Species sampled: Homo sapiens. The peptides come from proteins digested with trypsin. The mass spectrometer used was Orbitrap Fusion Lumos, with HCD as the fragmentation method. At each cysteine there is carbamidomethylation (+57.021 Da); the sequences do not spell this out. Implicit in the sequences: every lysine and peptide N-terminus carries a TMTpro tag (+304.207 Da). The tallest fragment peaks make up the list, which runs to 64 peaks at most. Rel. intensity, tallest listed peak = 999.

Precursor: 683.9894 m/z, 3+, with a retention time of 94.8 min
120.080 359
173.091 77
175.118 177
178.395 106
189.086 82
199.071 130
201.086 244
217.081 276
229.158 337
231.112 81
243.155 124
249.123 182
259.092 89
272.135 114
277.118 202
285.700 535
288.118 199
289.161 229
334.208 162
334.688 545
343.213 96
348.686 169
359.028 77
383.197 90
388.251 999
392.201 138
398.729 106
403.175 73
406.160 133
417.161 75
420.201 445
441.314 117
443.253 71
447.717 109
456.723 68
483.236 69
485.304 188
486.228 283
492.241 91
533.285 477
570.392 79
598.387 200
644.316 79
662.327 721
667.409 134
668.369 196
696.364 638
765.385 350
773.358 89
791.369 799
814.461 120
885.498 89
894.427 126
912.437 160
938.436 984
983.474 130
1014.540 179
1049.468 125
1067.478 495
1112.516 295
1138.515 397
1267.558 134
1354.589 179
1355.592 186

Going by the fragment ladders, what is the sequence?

Neutral precursor mass: 2048.946 Da, from m/z 683.9894 at charge 3+.

Reading from the C-terminal end, the y series starts at water plus a proton (19.018):
y1 175.118: +156.100 = R
y2 289.161: +114.043 = N
y3 420.201: +131.040 = M
y4 533.285: +113.084 = L/I
y5 662.327: +129.042 = E
y6 791.369: +129.042 = E
y7 938.436: +147.067 = F
y8 1067.478: +129.042 = E
y9 1138.515: +71.037 = A
y10 1267.558: +129.043 = E
y11 1354.589: +87.031 = S
MH+ minus the last y ion: 695.36 = a stretch of undetermined residues

b ladder from the N-terminus, baseline proton = 1.007:
b1 486.228: +485.221 = T(+79.97) with the terminal +304.21
b3 696.364: +210.136 = a gap, perhaps L/I + P
b5 912.437: +216.073 = a gap, perhaps D + T, or E + S
b6 983.474: +71.037 = A
b7 1112.516: +129.042 = E

Reading, N- to C-terminus: T(+79.97)(210.136 Da)SEAEFEELMNR (unresolved stretches are given as masses). Leu and Ile weigh the same, so both are written L.

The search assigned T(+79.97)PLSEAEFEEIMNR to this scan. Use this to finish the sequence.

Gap 210.136 -> PL (210.137)
Calculated mass 2048.945 Da; observed 2048.946 Da.

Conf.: secure
Assignments: Imm-F = 120.080 | int(EA-CO) = 173.091 | y1 = 175.118 | int(SE-CO) = 189.086 | int(SE-H2O) = 199.071 | int(EA) = 201.086 | int(SE) = 217.081 | int(EF-CO) = 249.123 | int(EE) = 259.092 | y2-NH3 = 272.135 | int(EF) = 277.118 | int(SEA) = 288.118 | y2 = 289.161 | y3-NH3 = 403.175 | int(EFE) = 406.160 | int(SEAE) = 417.161 | y3 = 420.201 | b2-H3PO4 = 485.304 | b1 = 486.228 | y4 = 533.285 | b3-H3PO4 = 598.387 | y5-H2O = 644.316 | y5 = 662.327 | a3 = 668.369 | b3 = 696.364 | b4-H2O = 765.385 | y6-H2O = 773.358 | y6 = 791.369 | b5-H3PO4 = 814.461 | b6-H3PO4 = 885.498 | b5-H2O = 894.427 | b5 = 912.437 | y7 = 938.436 | b6 = 983.474 | b7-H3PO4 = 1014.540 | y8-H2O = 1049.468 | y8 = 1067.478 | b7 = 1112.516 | y9 = 1138.515 | y10 = 1267.558 | y11 = 1354.589 | y11 isotope = 1355.592